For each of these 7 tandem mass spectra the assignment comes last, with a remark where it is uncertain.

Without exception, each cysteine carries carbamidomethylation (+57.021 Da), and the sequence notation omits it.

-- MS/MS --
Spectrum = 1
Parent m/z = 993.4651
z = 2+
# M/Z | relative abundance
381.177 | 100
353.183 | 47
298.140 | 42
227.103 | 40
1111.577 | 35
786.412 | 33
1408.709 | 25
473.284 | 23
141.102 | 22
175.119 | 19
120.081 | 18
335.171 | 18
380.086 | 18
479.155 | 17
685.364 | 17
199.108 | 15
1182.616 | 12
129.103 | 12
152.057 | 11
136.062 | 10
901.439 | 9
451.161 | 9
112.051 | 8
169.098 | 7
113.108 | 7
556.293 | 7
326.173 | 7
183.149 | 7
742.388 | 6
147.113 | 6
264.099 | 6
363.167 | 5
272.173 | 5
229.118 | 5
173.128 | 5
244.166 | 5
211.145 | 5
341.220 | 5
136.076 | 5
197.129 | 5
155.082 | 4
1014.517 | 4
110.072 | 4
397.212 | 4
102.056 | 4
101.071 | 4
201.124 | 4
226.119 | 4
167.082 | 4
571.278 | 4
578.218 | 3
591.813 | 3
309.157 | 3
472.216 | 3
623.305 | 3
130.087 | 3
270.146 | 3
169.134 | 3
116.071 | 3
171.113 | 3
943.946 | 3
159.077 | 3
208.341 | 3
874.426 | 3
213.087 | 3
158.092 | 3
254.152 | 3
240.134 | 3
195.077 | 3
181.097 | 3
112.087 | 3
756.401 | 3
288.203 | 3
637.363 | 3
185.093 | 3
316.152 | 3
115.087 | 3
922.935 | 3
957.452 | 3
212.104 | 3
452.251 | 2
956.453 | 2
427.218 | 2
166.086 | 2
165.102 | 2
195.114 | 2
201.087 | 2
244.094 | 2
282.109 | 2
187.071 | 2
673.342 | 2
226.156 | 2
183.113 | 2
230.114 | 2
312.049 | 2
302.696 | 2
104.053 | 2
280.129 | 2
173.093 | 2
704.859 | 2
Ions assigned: 175.119 y1 +R, 288.203 y2 +L, 473.284 y4 +NA, 685.364 y6 +PD, 786.412 y7 +T, 901.439 y8 +D, 1014.517 y9 +L, 1111.577 y10 +P, 556.293 y10++, 1182.616 y11 +A, 591.813 y11++, 1408.709 y13 +PE, 704.859 y13++, 213.087 b2 +(pyro)-QT, 380.086 b3 +S(ph), 479.155 b4 +V, 578.218 b5 +V, 158.092 y1-NH3, 195.077 b2-H2O, 282.109 b3-H3PO4, 381.177 b4-H3PO4, 874.426 b9-H3PO4, 185.093 a2, 451.161 a4, 141.102 internal-AP-CO, 169.098 internal-AP, 169.134 internal-VP-CO, 171.113 internal-TP-CO, 173.093 internal-EA-CO, 181.097 internal-TP-H2O, 183.149 internal-PL-CO, 197.129 internal-VP, 199.108 internal-TP, 201.087 internal-EA, 201.124 internal-LD-CO, 211.145 internal-PL, 227.103 internal-PE, 229.118 internal-LD, 280.129 internal-PEA-H2O, 298.140 internal-PEA, 326.173 internal-VPE, 397.212 internal-VPEA, 427.218 internal-PLDT, 623.305 internal-PEAPLD, 101.071 Imm-Q, 102.056 Imm-E, 112.087 Imm-R-NH3
Interpretation: (pyro)-QTS(ph)VVPEAPLDTPDNALR
Reliability: almost certain, 98%
Modified residues: cyclisation to pyroglutamate on the N-terminus and phosphorylation on S3
Error: +0.7 ppm
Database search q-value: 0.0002

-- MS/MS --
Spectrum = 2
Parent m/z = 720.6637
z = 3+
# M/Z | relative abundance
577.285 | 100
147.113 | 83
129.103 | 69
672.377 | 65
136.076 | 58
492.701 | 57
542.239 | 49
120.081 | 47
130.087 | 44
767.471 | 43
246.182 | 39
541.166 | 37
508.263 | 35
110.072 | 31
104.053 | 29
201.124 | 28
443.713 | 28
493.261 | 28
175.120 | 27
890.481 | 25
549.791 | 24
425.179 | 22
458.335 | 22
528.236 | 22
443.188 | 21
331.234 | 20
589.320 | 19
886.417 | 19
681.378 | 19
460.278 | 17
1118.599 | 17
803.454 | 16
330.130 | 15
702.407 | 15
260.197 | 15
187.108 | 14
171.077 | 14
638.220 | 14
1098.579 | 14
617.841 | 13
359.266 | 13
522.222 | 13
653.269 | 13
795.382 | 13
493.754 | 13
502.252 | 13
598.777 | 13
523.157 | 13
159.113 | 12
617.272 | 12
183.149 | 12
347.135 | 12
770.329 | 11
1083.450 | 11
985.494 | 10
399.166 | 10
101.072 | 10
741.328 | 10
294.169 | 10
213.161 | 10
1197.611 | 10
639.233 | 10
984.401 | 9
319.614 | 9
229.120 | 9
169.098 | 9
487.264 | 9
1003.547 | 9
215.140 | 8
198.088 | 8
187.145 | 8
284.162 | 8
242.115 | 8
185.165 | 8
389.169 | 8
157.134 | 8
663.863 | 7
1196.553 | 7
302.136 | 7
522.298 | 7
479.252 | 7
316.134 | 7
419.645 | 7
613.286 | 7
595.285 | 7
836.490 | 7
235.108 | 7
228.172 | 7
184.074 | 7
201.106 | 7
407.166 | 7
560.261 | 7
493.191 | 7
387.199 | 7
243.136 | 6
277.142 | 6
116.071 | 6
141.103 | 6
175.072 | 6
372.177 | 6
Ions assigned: 147.113 y1 +K, 260.197 y2 +L, 331.234 y3 +A, 460.278 y4 +E, 589.320 y5 +E, 702.407 y6 +I, 803.454 y7 +T, 890.481 y8 +S, 1118.599 y10 +DL, 541.166 b5, 638.220 b6 +P, 129.103 y1-H2O, 130.087 y1-NH3, 171.077 b2-H3PO4, 242.115 b3-H3PO4, 443.188 b5-H3PO4, 523.157 b5-H2O, 302.136 internal-SVD, 316.134 internal-PMS, 330.130 internal-EEA, 372.177 internal-IEE, 389.169 internal-SSVD, 104.053 Imm-M
Interpretation: TS(ph)ASNPMSSVDLSTIEEALK
Reliability: about even, 45%
Competing matches: T(ph)SASNPMSSVDLSTIEEALK (about even, 45%); TSAS(ph)NPMSSVDLSTIEEALK (less likely, 5%)

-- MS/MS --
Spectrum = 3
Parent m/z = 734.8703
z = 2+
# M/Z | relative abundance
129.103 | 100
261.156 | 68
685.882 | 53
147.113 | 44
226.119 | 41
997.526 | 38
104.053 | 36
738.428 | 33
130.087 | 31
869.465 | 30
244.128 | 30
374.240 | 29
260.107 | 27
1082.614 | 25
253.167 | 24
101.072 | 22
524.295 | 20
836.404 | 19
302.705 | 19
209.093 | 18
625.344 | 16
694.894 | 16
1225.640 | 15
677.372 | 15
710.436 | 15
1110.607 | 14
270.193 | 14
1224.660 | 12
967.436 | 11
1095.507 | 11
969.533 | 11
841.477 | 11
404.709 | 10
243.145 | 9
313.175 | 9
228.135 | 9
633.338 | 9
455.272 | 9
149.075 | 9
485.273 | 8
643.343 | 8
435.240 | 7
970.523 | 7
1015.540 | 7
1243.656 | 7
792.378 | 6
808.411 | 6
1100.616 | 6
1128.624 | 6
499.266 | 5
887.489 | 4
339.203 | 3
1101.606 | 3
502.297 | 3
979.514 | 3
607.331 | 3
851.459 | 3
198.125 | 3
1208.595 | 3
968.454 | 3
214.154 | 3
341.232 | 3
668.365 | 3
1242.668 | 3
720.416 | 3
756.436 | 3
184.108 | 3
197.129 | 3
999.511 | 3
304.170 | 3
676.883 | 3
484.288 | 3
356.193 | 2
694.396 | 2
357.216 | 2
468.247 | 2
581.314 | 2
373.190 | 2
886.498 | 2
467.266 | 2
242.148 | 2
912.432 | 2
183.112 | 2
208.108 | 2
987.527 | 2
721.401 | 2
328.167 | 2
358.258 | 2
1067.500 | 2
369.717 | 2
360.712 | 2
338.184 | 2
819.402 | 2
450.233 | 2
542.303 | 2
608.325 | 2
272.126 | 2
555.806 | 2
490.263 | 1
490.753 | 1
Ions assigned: 147.113 y1 +K, 261.156 y2 +N, 374.240 y3 +L, 502.297 y4 +Q, 633.338 y5 +M, 270.193 b2 +IR, 341.232 b3 +A, 455.272 b4 +N, 542.303 b5 +S, 836.404 b7 +T(ph)I, 967.436 b8 +M, 1095.507 b9 +Q, 1208.595 b10 +L, 129.103 y1-H2O, 130.087 y1-NH3, 243.145 y2-H2O, 244.128 y2-NH3, 357.216 y3-NH3, 484.288 y4-H2O, 485.273 y4-NH3, 253.167 b2-NH3, 524.295 b5-H2O, 625.344 b6-H3PO4, 313.175 b6-H3PO4++, 738.428 b7-H3PO4, 369.717 b7-H3PO4++, 869.465 b8-H3PO4, 435.240 b8-H3PO4++, 997.526 b9-H3PO4, 499.266 b9-H3PO4++, 1110.607 b10-H3PO4, 555.806 b10-H3PO4++, 1224.660 b11-H3PO4, 808.411 a7, 685.882 prec-H3PO4++, 214.154 internal-QL-CO, 228.135 internal-LN, 242.148 internal-QL, 260.107 internal-MQ, 356.193 internal-QLN, 373.190 internal-IMQ, 101.072 Imm-Q, 104.053 Imm-M
Interpretation: IRANST(ph)IMQLNK
Reliability: about even, 50%
Competing matches: IRANS(ph)TIMQLNK (about even, 45%)

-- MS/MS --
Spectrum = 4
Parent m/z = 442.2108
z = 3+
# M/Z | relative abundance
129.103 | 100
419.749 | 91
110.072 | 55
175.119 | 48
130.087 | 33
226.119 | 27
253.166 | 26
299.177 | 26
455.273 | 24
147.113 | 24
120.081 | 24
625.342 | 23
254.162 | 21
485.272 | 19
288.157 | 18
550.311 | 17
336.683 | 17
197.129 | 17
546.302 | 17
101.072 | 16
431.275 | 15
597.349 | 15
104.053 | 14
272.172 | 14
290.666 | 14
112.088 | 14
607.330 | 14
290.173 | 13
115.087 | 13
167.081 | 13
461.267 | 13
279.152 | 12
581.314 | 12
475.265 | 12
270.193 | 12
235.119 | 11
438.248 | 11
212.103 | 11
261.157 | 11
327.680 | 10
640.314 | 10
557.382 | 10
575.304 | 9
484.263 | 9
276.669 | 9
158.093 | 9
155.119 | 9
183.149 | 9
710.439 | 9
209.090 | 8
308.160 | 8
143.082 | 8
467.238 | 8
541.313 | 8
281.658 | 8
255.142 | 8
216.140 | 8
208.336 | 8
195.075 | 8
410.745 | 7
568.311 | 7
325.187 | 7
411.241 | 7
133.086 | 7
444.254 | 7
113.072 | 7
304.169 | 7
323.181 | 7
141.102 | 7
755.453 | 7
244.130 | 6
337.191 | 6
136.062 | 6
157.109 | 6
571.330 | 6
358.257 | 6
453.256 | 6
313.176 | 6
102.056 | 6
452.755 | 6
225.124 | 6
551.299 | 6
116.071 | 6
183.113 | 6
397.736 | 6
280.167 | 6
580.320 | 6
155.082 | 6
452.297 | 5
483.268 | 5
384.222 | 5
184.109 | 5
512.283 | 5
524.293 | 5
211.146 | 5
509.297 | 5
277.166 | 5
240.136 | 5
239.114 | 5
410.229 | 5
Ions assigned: 175.119 y1 +R, 431.275 y4 +GAK, 216.140 y4++, 546.302 y5 +D, 254.162 b2 +RP, 157.109 y1-H2O, 158.093 y1-NH3, 323.181 b3-H3PO4, 550.311 b6-H3PO4, 104.053 Imm-M, 112.088 Imm-R-NH3
Interpretation: RPS(ph)IGGMDGAKR
Reliability: highly likely, 90%
Modified residues: phosphorylation on S3
Error: -1.0 ppm
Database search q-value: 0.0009

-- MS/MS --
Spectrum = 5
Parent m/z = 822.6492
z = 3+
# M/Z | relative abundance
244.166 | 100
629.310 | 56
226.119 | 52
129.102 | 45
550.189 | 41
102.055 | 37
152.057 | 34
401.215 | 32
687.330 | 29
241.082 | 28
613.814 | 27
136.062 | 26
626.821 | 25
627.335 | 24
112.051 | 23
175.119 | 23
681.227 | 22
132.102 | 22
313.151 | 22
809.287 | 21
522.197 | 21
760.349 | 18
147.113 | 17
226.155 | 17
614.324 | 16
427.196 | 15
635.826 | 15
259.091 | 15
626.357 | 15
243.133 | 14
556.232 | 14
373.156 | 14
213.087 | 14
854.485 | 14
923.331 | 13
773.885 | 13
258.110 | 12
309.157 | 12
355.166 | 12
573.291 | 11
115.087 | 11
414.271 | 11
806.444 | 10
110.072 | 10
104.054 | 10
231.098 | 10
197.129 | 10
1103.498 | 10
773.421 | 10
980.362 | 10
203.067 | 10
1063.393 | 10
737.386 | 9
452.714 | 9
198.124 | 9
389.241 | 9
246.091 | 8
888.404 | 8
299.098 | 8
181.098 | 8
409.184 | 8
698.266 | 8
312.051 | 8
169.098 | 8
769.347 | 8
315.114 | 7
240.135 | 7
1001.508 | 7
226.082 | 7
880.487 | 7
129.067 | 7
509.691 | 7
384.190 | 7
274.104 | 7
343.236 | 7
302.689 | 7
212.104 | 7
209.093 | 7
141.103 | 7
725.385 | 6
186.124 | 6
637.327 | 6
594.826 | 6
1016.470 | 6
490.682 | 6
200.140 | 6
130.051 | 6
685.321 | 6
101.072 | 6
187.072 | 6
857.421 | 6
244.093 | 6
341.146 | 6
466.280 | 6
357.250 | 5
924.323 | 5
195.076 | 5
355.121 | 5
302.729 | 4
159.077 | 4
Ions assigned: 132.102 y1 +L, 389.241 y3 +KE, 241.082 b2 +(pyro)-QE, 550.189 b5 +DGH, 681.227 b6 +M, 809.287 b7 +Q, 923.331 b8 +N, 980.362 b9 +G, 490.682 b9++, 243.133 y2-H2O, 573.291 y5-H3PO4, 687.330 y6-H3PO4, 1063.393 b10-H2O, 213.087 a2, 522.197 a5, 101.072 Imm-Q, 102.055 Imm-E, 104.054 Imm-M, 110.072 Imm-H
Interpretation: (pyro)-QEDGHMQNGTEEENVNS(ph)DKEL
Reliability: highly likely, 95%
Modified residues: cyclisation to pyroglutamate on the N-terminus and phosphorylation on S17
Error: -2.8 ppm

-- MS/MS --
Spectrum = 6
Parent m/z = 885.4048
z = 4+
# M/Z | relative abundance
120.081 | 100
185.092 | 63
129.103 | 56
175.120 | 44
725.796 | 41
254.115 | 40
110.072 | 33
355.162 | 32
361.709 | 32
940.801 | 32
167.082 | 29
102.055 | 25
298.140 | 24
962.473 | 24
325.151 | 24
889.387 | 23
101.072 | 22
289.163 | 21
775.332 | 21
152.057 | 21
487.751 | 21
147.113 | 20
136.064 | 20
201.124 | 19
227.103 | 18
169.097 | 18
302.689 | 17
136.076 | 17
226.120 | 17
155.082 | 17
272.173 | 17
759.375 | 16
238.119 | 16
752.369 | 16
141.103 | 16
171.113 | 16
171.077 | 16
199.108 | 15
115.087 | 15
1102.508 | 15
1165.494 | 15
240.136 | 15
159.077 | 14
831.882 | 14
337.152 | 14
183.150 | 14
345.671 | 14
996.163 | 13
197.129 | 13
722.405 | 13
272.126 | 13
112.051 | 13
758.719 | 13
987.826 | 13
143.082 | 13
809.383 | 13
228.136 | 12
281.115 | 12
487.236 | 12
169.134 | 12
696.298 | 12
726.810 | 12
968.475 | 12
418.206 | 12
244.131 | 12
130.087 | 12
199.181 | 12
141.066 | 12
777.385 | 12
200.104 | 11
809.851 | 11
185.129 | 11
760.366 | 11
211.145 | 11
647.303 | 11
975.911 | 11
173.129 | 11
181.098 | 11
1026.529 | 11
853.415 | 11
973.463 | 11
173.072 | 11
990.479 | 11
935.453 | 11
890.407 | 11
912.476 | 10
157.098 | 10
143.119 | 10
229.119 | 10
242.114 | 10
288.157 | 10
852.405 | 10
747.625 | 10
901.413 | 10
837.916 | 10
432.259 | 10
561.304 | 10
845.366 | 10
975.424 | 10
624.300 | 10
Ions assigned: 175.120 y1 +R, 272.173 y2 +P, 722.405 y5 +FRF, 361.709 y5++, 487.751 y7++ +HD, 752.369 y12++, 809.383 y13++ +N, 185.092 b2 +(ac)-AA, 272.126 b3 +S, 901.413 b24+++, 167.082 b2-H2O, 254.115 b3-H2O, 355.162 b4-H2O, 157.098 a2, 244.131 a3, 102.055 Imm-E, 110.072 Imm-H, 120.081 Imm-F
Interpretation: (ac)-AASTTT(ph)PTATTRPFFTM(ox)NPTTTEHDFRFPR
Reliability: about even, 50%
Competing matches: (ac)-AASTTTPT(ph)ATTRPFFTM(ox)NPTTTEHDFRFPR (less likely, 10%); (ac)-AASTTTPTATT(ph)RPFFTM(ox)NPTTTEHDFRFPR (less likely, 5%); (ac)-AASTTTPTAT(ph)TRPFFTM(ox)NPTTTEHDFRFPR (less likely, 5%)

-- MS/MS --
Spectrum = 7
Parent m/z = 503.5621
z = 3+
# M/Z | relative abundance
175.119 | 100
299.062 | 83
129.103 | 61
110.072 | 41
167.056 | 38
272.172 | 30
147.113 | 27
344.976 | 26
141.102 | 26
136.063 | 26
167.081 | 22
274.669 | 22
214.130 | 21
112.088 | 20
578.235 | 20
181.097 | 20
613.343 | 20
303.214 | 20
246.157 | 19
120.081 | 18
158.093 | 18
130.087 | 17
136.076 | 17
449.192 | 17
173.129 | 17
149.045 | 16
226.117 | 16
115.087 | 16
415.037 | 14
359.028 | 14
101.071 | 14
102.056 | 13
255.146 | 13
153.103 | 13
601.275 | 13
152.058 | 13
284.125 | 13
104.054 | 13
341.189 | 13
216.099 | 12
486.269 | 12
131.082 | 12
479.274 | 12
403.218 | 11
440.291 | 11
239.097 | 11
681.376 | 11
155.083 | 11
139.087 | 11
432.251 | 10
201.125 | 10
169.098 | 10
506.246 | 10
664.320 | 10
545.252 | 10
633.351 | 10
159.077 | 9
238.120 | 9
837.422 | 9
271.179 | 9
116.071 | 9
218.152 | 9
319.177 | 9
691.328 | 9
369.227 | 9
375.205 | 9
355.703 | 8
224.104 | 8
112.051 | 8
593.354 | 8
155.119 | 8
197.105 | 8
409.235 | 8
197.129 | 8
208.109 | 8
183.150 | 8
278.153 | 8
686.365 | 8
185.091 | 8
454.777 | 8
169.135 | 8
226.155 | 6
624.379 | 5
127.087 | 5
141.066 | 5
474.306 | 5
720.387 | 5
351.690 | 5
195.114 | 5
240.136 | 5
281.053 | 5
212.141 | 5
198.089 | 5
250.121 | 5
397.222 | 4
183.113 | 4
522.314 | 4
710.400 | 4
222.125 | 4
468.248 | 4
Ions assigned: 175.119 y1 +R, 449.192 y3 +NC, 578.235 y4 +E, 214.130 b2 +GR, 158.093 y1-NH3, 197.105 b2-NH3, 479.274 b5-H3PO4, 633.351 b7-H3PO4, 102.056 Imm-E, 112.088 Imm-R-NH3
Interpretation: GRPVS(ph)PGSLENCR
Reliability: highly likely, 95%
Modified residues: phosphorylation on S5
Error: +2.8 ppm
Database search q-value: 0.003

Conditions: Sample organism: Neurospora crassa. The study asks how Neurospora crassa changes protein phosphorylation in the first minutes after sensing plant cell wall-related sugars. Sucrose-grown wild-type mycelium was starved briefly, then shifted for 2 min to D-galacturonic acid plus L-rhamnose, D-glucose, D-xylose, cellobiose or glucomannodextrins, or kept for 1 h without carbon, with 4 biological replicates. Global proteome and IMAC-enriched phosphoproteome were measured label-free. Peptides were generated by digestion with trypsin. Instrument for these spectra: Q Exactive.